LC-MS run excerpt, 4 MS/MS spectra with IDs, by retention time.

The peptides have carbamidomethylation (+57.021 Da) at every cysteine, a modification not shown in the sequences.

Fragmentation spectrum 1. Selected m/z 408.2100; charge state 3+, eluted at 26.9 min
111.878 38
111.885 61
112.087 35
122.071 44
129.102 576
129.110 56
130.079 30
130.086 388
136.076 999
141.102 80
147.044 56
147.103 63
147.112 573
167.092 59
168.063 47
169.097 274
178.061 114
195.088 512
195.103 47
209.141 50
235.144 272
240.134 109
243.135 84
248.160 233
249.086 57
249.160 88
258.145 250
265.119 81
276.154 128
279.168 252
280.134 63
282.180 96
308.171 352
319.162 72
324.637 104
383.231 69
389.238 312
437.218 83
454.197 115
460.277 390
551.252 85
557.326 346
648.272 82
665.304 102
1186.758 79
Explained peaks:
- 129.102: y1-H2O
- 147.112: y1
- 195.088: b2
- 460.277: y4
- 130.086: y1-NH3
- 308.171: b3
- 557.326: y5
- 389.238: y3
- 169.097: int(PA)
- 279.168: y5++
- 258.145: y2-H2O
- 276.154: y2
- 324.637: b6-NH3++
- 665.304: b6
- 282.180: int(PAL)
- 551.252: b5
- 243.135: int(LE)
- 437.218: b4
- 648.272: b6-NH3
- 141.102: int(PA-CO)
- 167.092: a2
Top candidate: GHLENNPALEK as its M+1 isotope (prob. 90%)
Calculated monoisotopic mass: 1220.6149 Da
Bonds covered: 9 of 10
Order taken from the database: G1-H2

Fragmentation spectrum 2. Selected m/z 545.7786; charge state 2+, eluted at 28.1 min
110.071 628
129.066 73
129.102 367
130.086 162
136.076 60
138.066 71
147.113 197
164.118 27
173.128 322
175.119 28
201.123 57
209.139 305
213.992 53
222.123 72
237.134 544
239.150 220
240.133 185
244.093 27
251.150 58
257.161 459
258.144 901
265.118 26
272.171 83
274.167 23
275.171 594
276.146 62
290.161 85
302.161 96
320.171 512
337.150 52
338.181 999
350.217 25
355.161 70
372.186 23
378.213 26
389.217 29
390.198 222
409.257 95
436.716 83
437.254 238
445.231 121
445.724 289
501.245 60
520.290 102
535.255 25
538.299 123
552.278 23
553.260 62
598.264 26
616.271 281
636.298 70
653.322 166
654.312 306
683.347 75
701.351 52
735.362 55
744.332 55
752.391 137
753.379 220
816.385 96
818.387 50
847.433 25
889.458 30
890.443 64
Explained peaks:
- 338.181: b3
- 258.144: y2-NH3
- 110.071: imm(H)
- 275.171: y2
- 237.134: int(HV)
- 320.171: b3-H2O
- 257.161: y2-H2O
- 129.102: y1-H2O
- 173.128: a2
- 654.312: y5
- 209.139: int(HV-CO)
- 445.724: y7++
- 437.254: b4
- 390.198: y3
- 753.379: y6
- 147.113: y1
- 130.086: y1-NH3
- 538.299: b5
- 520.290: b5-H2O
- 816.385: b7
- 409.257: a4
- 436.716: y7-H2O++
- 683.347: b6-H2O
- 636.298: y5-H2O
- 890.443: y7
- 553.260: y4
- 501.245: int(HVTY)
- 136.076: imm(Y)
- 251.150: int(LH)
- 201.123: b2
- 735.362: y6-H2O
- 244.093: int(N(deam)Q)
- 265.118: int(TY)
- 350.217: int(LHV)
- 535.255: y4-H2O
- 372.186: y3-H2O
Top candidate: SLHVTYN(deam)QK (prob. 99%)
Calculated monoisotopic mass: 1089.5455 Da
Mass error: -2.6 ppm
Bonds covered: 7 of 8
Order taken from the database: S1-L2

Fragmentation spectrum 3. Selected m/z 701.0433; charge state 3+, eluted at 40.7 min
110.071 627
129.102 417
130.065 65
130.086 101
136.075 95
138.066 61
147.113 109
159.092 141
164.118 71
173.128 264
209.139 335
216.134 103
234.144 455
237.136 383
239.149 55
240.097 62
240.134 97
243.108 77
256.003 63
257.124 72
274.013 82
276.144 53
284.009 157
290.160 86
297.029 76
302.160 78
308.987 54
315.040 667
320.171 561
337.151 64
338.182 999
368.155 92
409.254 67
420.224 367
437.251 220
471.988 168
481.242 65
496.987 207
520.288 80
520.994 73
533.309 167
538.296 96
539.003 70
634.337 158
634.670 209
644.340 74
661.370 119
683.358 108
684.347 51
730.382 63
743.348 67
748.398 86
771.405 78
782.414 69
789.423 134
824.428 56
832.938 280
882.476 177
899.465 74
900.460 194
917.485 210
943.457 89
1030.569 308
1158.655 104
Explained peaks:
- 338.182: b3
- 110.071: imm(H)
- 320.171: b3-H2O
- 234.144: y2
- 129.102: y1-H2O
- 237.136: int(HV)
- 420.224: y3
- 209.139: int(HV-CO)
- 1030.569: y8
- 832.938: y13++
- 173.128: a2
- 437.251: b4
- 917.485: y7
- 634.670: y15+++ M+1
- 900.460: y7-NH3
- 882.476: y14++
- 533.309: y4
- 634.337: y15+++
- 159.092: imm(W)
- 789.423: y6
- 661.370: y5
- 147.113: y1
- 683.358: b6-H2O
- 1158.655: y9
- 216.134: y2-H2O
- 130.086: y1-NH3
- 538.296: b5
- 136.075: imm(Y)
- 943.457: b8
- 520.288: b5-H2O
- 771.405: y6-H2O
- 243.108: int(NQ)
- 644.340: y5-NH3
- 899.465: y7-H2O
- 257.124: int(QQ)
- 782.414: y12++
- 409.254: a4
- 824.428: y13-NH3++
Top candidate: SLHVTYNQKLQQQLWSK (prob. 99%)
Calculated monoisotopic mass: 2100.1116 Da
Mass error: -1.7 ppm
Bonds covered: 13 of 16
Order taken from the database: S1-L2, Y6-Q8

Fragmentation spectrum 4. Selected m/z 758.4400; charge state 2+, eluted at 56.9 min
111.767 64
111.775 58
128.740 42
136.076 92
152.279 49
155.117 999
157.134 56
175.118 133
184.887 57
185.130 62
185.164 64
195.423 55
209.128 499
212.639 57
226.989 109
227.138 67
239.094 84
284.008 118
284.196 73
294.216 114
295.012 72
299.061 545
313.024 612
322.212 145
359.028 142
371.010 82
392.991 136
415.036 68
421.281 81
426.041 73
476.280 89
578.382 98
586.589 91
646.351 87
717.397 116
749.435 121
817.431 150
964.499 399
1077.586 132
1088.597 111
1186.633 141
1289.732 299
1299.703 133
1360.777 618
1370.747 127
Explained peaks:
- 1360.777: y11
- 209.128: b2-H2O
- 964.499: y7
- 1289.732: y10
- 817.431: y6
- 322.212: b3-H2O
- 175.118: y1
- 1077.586: y8
- 749.435: precursor-H2O++
- 136.076: imm(Y)
- 421.281: b4-H2O
- 284.196: int(ALV)
- 227.138: b2
Top candidate: (ac)-LALVLFTYHLQR (prob. 98%)
Calculated monoisotopic mass: 1514.8609 Da
Mass error: +3.0 ppm
Bonds covered: 6 of 11
Order taken from the database: L3-V4, T7-Q11

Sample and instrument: The sample derives from Homo sapiens. The peptides result from digestion with trypsin. Fragmentation was carried out by HCD.